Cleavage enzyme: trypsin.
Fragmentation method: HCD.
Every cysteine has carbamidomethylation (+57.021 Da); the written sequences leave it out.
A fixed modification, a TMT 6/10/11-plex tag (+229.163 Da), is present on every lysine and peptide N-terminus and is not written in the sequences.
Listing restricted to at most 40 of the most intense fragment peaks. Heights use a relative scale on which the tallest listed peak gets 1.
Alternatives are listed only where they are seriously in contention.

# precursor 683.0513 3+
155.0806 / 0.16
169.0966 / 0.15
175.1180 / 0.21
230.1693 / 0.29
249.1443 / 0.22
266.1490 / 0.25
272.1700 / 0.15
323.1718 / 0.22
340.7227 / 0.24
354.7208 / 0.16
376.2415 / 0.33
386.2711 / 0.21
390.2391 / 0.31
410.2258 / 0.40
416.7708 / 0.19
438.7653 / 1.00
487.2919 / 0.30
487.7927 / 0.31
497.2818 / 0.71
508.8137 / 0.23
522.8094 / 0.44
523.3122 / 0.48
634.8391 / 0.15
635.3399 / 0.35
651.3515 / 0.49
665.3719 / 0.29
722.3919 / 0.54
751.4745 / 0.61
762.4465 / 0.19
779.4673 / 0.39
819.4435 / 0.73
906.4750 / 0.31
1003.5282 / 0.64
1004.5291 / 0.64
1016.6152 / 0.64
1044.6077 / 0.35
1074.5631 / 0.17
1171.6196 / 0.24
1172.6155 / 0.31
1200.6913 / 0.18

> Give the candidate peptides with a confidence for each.
RPGPAAPPAPSPGPAPGAPR
Chance of being right: 99%

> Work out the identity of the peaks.
175.1180 = y1, 272.1700 = y2, 497.2818 = y5, 249.1443 = y5 2+, 665.3719 = y7, 722.3919 = y8, 819.4435 = y9, 410.2258 = y9 2+, 906.4750 = y10, 1003.5282 = y11, 1074.5631 = y12, 1171.6196 = y13, 634.8391 = y14 2+, 386.2711 = b1, 354.7208 = b5 2+, 779.4673 = b6, 390.2391 = b6 2+, 438.7653 = b7 2+, 487.2919 = b8 2+, 1044.6077 = b9, 522.8094 = b9 2+, 523.3122 = b3-NH3, 762.4465 = b6-NH3, 751.4745 = a6, 1016.6152 = a9, 155.0806 = PG internal, 169.0966 = PA internal, 266.1490 = APP internal, 323.1718 = PGPA internal, 230.1693 = tag ion, 487.7927 = b8 2+ isotope, 1004.5291 = y11 isotope, 1172.6155 = y13 isotope

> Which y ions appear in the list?
y1, y2, y5, y7, y8, y9, y10, y11, y12, y13 and y14.